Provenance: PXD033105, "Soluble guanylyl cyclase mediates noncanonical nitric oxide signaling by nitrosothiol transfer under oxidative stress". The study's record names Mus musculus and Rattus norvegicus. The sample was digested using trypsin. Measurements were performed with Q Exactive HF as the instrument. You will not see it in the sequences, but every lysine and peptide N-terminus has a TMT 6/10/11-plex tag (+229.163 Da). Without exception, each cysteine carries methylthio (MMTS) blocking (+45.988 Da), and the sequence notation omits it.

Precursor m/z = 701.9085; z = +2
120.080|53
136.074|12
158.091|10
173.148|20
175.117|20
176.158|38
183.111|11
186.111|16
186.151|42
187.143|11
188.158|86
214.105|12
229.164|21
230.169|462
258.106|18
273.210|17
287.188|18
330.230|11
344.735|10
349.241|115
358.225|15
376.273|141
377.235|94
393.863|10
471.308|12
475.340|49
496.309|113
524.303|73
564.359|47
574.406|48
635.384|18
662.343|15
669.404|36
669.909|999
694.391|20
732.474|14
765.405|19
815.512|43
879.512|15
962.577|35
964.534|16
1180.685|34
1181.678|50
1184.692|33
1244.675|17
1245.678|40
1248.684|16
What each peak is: 376.273 -> y1; 475.340 -> y2; 574.406 -> y3; 732.474 -> y5; 879.512 -> y6; 377.235 -> b1; 524.303 -> b2; 358.225 -> y5-NH3 2+; 815.512 -> y6-CH4SO; 962.577 -> y7-CH4SO; 765.405 -> b5-CH4SO; 349.241 -> a1; 496.309 -> a2; 669.909 -> precursor-CH4SO 2+; 120.080 -> immonium F; 230.169 -> tag ion
Top hit: FFM(ox)GTVVK
Conf.: 99%
Chemical formula: C61[13C]8H109N11[15N]2O15S
Monoisotopic mass: 1401.8096 Da
Mass error: -5.1 ppm
Precursor neutral mass: 1401.802 Da